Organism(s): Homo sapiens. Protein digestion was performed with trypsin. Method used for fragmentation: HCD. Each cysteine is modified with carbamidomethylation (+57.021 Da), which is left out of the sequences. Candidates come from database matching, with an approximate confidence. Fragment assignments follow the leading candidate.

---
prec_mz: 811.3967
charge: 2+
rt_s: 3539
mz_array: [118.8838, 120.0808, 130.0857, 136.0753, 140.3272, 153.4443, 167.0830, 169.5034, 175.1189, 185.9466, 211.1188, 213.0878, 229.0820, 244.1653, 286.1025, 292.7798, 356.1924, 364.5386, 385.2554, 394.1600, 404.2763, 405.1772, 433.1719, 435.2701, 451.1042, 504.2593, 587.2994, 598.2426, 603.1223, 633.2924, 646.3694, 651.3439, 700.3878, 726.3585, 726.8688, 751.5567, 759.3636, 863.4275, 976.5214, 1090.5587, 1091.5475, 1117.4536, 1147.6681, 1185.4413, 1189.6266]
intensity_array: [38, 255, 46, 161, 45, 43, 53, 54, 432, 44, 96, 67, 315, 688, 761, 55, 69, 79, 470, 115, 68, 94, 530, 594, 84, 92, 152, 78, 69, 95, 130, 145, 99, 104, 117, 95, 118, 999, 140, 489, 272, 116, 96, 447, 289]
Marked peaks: 175.12 y1 +R | 651.34 y5 | 863.43 y7 +PD | 976.52 y8 +L | 1090.56 y9 +N | 1189.63 y10 +V | 229.08 b2 +(ac)-AD | 286.10 b3 +G | 433.17 b4 +F | 759.36 b7 +VNL | 405.18 a4 | 213.09 int. PD | 120.08 imm F
Proposed sequence: (ac)-ADGFVNLPDFTVER (prob. 0.99)
Intensity explained: 49%
Precursor neutral mass: 1620.779 Da
Stretches of unproven order: A1-D2, P8-D9, F10-E13